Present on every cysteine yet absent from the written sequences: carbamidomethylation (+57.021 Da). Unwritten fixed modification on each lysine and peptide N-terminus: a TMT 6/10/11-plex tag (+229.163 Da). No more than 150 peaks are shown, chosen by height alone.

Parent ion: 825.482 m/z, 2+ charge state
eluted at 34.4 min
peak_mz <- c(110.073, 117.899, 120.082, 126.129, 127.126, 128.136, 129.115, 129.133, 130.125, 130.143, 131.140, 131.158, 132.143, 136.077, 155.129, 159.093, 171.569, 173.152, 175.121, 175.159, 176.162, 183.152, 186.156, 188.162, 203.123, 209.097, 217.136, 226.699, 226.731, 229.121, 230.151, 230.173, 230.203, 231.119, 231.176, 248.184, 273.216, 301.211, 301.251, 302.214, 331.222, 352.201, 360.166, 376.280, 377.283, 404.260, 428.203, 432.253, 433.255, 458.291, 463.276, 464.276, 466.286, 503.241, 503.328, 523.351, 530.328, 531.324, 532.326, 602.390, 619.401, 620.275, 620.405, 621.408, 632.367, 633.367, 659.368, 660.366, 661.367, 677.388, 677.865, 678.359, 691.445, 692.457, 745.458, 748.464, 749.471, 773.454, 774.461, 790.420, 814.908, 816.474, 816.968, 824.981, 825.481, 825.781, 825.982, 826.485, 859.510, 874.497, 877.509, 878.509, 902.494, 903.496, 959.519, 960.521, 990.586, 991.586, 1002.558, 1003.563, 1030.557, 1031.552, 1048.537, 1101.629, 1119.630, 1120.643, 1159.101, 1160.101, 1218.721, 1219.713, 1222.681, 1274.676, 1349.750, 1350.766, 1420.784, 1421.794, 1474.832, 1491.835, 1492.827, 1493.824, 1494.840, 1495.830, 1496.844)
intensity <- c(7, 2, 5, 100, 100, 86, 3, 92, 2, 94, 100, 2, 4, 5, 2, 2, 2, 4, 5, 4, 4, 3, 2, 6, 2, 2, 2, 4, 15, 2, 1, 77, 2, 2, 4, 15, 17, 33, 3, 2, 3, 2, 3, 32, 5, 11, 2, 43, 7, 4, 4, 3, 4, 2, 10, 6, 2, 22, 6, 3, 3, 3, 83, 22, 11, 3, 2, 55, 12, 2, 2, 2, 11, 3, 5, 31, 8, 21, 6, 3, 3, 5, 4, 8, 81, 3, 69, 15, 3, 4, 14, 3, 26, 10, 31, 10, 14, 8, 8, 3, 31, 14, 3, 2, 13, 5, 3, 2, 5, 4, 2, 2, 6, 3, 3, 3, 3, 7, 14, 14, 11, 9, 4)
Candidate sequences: {"AMVELEGAPFK": "near certain, 99%"}
PTMs: only the fixed ones
Elemental formula: C70[13C]8H126N14[15N]2O20S
Matched intensity: 86%
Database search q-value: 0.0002
Labelled peaks: 376.28 (y1); 523.35 (y2); 620.41 (y3); 691.45 (y4); 748.46 (y5); 877.51 (y6); 990.59 (y7); 1119.63 (y8); 1349.75 (y10); 301.21 (b1); 432.25 (b2); 531.32 (b3); 660.37 (b4); 773.45 (b5); 902.49 (b6); 959.52 (b7); 1030.56 (b8); 1274.68 (b10); 602.39 (y3-H2O); 1101.63 (y8-H2O); 273.22 (a1); 404.26 (a2); 503.33 (a3); 632.37 (a4); 745.46 (a5); 874.50 (a6); 1002.56 (a8); 816.47 (parent-H2O^2); 825.48 (parent^2); 203.12 (int(MV-CO)); 229.12 (int(VE)); 231.12 (int(MV)); 360.17 (int(MVE)); 120.08 (immonium F); 230.17 (whole tag); 126.13 (reporter); 127.13 (reporter); 128.14 (reporter); 129.13 (reporter); 130.14 (reporter); 131.14 (reporter); 132.14 (reporter+i); 231.18 (whole tag+i); 302.21 (b1+i); 377.28 (y1+i); 433.26 (b2+i); 532.33 (b3+i); 621.41 (y3+i); 633.37 (a4+i); 661.37 (b4+i); 692.46 (y4+i); 749.47 (y5+i); 774.46 (b5+i); 816.97 (parent-H2O^2+i); 825.98 (parent^2+i); 826.49 (parent^2+2i); 878.51 (y6+i); 903.50 (b6+i); 960.52 (b7+i); 991.59 (y7+i); 1003.56 (a8+i); 1031.55 (b8+i); 1120.64 (y8+i); 1350.77 (y10+i)

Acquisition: Material from Arabidopsis thaliana was analysed. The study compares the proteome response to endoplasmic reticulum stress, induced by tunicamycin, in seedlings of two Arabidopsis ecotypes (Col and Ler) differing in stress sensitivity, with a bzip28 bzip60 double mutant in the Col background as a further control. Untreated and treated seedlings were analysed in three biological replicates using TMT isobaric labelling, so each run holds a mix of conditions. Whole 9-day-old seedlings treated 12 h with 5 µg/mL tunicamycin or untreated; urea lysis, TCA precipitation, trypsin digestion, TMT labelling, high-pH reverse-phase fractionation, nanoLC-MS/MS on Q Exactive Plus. Experimental condition: material: whole seedlings. Protein digestion was performed with trypsin. The fragments were produced by HCD.